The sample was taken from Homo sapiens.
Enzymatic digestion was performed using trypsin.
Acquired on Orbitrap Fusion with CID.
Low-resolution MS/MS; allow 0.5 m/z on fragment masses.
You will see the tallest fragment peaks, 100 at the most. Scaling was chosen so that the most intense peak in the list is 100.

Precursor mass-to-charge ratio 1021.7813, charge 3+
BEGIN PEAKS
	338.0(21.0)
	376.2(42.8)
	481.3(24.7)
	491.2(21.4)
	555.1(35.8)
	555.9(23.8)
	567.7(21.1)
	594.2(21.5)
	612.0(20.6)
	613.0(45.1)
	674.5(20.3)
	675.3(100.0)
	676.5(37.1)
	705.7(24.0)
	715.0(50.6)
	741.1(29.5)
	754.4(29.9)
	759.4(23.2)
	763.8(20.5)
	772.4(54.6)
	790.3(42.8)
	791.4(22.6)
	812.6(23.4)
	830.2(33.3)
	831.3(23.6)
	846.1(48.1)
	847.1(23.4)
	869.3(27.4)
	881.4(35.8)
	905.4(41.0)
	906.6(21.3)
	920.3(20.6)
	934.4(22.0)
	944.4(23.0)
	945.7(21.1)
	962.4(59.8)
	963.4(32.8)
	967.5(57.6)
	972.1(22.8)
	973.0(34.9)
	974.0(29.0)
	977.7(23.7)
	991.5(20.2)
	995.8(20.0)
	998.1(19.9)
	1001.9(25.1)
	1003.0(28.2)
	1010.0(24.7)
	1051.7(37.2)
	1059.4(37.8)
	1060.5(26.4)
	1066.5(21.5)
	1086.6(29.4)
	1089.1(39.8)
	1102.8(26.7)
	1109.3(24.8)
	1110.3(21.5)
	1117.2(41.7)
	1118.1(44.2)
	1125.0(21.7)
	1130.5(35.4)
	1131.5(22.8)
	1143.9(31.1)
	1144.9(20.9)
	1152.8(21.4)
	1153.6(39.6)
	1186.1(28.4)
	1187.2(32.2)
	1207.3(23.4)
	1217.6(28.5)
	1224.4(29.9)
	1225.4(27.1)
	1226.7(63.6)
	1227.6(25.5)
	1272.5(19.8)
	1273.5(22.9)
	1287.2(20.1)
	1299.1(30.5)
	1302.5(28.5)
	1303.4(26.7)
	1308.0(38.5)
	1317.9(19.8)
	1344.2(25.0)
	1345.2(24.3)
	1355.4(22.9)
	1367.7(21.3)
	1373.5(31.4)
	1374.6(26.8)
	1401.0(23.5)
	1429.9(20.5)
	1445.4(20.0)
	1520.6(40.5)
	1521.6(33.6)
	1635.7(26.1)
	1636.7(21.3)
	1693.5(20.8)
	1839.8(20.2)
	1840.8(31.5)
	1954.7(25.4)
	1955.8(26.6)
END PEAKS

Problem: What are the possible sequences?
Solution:
- LTYAYFAGGDAGDAFDGFDFGDDPSDK[TMT6plex]: 0.99

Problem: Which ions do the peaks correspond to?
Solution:
  376.2 y1
  491.2 y2
  594.2 b5-18 or b12(2+)
  613.0 y9(2+)
  675.3 y4
  676.5 y4 isotope
  715.0 y11(2+)
  759.4 b6
  772.4 y12(2+) or y5-18
  790.3 y5
  791.4 y5 isotope
  830.2 b7
  846.1 y13(2+)
  869.3 b8-18
  881.4 y14(2+)
  905.4 y6
  920.3 b18(2+)
  944.4 b9
  962.4 y7
  963.4 y7 isotope
  967.5 y16(2+)
  1003.0 y17(2+)
  1051.7 b20(2+)
  1059.4 b10
  1089.1 y19(2+)
  1117.2 y20(2+)
  1130.5 b11
  1131.5 b11 isotope
  1152.8 y21(2+)
  1186.1 b23-18(2+)
  1217.6 y22-18(2+)
  1224.4 y9
  1225.4 y9 isotope
  1226.7 y22(2+)
  1287.2 b25(2+)
  1302.5 b13
  1303.4 b13 isotope
  1308.0 y23(2+)
  1373.5 b14
  1374.6 b14 isotope
  1520.6 b15
  1521.6 b15 isotope
  1635.7 b16
  1636.7 b16 isotope
  1839.8 b18
  1954.7 b19
  1955.8 b19 isotope

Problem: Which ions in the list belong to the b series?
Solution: b6, b7, b9, b10, b11, b13, b14, b15, b16, b18, b19, b20 and b25.